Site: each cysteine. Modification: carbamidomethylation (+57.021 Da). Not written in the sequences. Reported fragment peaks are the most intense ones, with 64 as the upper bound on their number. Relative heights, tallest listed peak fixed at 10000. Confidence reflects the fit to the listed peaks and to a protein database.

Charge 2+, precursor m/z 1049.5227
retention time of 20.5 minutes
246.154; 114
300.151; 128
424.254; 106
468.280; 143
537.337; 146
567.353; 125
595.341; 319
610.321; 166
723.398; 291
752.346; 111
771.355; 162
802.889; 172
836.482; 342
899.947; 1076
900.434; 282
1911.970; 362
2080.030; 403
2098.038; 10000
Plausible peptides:
#1 ADIPVVQITTGTMCHLDAR (0.90)
Modifications: only the fixed ones
Share of listed intensity explained: 91%
Cleavages seen: 7 of 18
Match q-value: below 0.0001
Protein match: Hydrogenase accessory protein HypB (Amuc_1398, B2UKU9)
Taxon: Akkermansia muciniphila
Order taken from the database: A1-D2, P4-V6, T9-M13, C14-D17, A18-R19
Peak annotations:
* 246.154 = y_2
* 771.355 = y_6
* 752.346 = y_13^2
* 899.947 = y_16^2
* 1911.970 = y_17
* 300.151 = b_3
* 595.341 = b_6
* 723.398 = b_7
* 836.482 = b_8
* 2098.038 = p
* 424.254 = internal-PVVQ
* 537.337 = internal-PVVQI

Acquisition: Sample organism: Akkermansia muciniphila ATCC BAA-835. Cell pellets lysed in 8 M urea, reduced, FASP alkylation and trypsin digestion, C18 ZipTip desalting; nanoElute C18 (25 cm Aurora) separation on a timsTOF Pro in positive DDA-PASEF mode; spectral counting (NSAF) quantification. The proteins had been digested by trypsin. Analysis was carried out on timsTOF Pro.